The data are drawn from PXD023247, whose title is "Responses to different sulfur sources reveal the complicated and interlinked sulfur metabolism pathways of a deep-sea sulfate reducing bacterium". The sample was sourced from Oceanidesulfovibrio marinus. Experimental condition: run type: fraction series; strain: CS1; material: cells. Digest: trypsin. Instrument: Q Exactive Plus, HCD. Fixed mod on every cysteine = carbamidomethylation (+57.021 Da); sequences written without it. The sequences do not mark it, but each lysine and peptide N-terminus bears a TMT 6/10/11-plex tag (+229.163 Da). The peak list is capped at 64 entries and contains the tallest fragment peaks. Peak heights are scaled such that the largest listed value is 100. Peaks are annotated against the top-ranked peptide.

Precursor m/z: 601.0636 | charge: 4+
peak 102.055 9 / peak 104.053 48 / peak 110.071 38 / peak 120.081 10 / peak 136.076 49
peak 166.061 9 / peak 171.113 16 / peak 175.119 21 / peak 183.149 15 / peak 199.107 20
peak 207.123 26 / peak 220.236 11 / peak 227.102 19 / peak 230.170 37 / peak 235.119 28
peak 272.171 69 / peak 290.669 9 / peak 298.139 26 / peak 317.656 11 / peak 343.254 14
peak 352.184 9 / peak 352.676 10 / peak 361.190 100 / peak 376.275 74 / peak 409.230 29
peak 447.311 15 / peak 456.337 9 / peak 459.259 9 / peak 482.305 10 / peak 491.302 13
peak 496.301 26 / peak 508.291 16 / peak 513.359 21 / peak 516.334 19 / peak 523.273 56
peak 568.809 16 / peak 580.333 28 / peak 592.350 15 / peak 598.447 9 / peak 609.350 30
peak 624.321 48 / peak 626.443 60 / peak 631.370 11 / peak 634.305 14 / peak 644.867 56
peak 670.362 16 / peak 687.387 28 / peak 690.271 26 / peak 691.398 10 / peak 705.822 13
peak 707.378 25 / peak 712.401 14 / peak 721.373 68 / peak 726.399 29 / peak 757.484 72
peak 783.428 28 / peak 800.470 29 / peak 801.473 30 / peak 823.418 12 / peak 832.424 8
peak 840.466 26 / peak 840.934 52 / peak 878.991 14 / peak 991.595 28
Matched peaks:
E immonium: 102.06
M immonium: 104.05
H immonium: 110.07
Y immonium: 136.08
int LG: 171.11
y1: 175.12
int PT: 199.11
int PH-CO: 207.12
int PE: 227.10
tag ion: 230.17
int PH: 235.12
y2: 272.17
int PEA: 298.14
b1: 343.25
y6-H2O^2: 352.18
y6-NH3^2: 352.68
y6^2: 361.19
y3: 409.23
b2: 456.34
b7^2: 496.30
b3: 513.36
y4: 523.27
a4: 598.45
b9^2: 609.35
y5: 624.32
b4: 626.44
b10^2: 644.87
int PEAYND: 690.27
y12^2: 705.82
y6: 721.37
b11^2: 726.40
b5: 757.48
b13-NH3^2: 832.42
b13^2: 840.93
b7: 991.60
Possible peptides:
1. ILGLMPHPEAYNDPTNHPR, probability 0.99
PTMs: only the fixed ones; Elemental formula: C104[13C]4H166N29[15N]O30S; Calculated monoisotopic mass: 2400.2211 Da; Precursor mass error: +1.7 ppm; Bonds covered: 15 of 18; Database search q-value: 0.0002; Measured neutral mass: 2400.225 Da